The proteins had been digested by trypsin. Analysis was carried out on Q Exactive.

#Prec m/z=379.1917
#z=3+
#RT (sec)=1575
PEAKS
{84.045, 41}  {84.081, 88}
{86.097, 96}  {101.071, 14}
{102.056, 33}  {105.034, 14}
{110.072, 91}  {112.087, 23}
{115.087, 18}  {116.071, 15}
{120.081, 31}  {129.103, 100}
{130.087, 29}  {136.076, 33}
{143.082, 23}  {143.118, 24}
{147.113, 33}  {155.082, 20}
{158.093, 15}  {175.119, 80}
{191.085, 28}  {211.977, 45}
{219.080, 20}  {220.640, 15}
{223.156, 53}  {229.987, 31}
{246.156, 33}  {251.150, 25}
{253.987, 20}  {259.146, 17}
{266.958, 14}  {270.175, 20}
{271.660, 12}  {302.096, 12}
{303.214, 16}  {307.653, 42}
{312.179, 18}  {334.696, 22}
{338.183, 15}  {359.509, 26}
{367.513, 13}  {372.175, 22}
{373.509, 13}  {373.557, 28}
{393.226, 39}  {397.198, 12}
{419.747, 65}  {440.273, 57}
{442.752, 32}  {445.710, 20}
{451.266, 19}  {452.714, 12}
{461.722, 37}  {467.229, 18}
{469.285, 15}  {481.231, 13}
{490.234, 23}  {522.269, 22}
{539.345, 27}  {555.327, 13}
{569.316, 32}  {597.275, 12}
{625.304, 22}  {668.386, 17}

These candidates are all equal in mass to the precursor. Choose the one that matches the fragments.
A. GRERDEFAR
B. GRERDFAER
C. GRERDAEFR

Answer: A
Matched ions (b and y): 10 for A, 6 for B and 6 for C.

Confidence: 99%
Peak identities:
y1: 175.119
y2: 246.156
y3: 393.226
y4: 522.269
y6(2+): 397.198
y7(2+): 461.722
b5(2+): 307.653
b6(2+): 372.175
b7(2+): 445.710
b8(2+): 481.231
y1-NH3: 158.093
y7-H2O(2+): 452.714
b5-NH3: 597.275
imm E-H2O: 84.045
imm E: 102.056
imm R-NH3: 112.087
imm F: 120.081